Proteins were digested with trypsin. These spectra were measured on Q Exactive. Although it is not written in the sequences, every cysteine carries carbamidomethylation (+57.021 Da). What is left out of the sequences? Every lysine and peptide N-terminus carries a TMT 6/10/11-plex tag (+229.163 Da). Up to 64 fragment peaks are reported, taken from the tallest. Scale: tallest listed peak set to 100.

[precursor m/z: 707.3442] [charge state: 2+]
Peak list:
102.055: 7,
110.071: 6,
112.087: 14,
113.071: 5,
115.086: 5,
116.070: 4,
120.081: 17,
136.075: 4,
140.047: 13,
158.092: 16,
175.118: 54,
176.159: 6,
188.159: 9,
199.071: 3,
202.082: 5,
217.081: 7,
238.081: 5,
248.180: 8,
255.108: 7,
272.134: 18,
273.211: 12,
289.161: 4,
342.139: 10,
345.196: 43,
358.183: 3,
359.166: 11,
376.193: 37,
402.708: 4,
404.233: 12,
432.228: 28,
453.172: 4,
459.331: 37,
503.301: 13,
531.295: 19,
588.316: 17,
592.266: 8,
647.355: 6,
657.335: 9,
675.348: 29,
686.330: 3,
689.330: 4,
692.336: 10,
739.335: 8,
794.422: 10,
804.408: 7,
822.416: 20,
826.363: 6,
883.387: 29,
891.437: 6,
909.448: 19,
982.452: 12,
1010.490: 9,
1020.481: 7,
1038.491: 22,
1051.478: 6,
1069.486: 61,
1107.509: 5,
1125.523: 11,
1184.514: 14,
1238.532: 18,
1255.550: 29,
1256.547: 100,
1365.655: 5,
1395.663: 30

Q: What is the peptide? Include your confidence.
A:
1. DSVGSFSESNR (confidence 0.99)

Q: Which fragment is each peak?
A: 175.118 [y1], 289.161 [y2], 376.193 [y3], 592.266 [y5], 739.335 [y6], 826.363 [y7], 883.387 [y8], 982.452 [y9], 1069.486 [y10], 345.196 [b1], 432.228 [b2], 531.295 [b3], 588.316 [b4], 675.348 [b5], 822.416 [b6], 909.448 [b7], 1038.491 [b8], 1125.523 [b9], 158.092 [y1-NH3], 272.134 [y2-NH3], 358.183 [y3-H2O], 359.166 [y3-NH3], 1051.478 [y10-H2O], 657.335 [b5-H2O], 804.408 [b6-H2O], 891.437 [b7-H2O], 1020.481 [b8-H2O], 1107.509 [b9-H2O], 404.233 [a2], 503.301 [a3], 647.355 [a5], 794.422 [a6], 1010.490 [a8], 199.071 [internal SE-H2O], 202.082 [internal SN], 217.081 [internal SE], 102.055 [imm E], 112.087 [imm R-NH3], 120.081 [imm F]

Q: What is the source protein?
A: Calponin-homology (CH) domain-containing protein (NEMVEDRAFT_v1g105300, A7S5D1), residues 266 to 276.

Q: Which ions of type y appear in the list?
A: y1, y2, y3, y5, y6, y7, y8, y9 and y10.

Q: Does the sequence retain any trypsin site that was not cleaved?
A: There are none.

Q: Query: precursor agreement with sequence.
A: Using the theoretical m/z of 707.3440, one obtains an error of +0.3 ppm.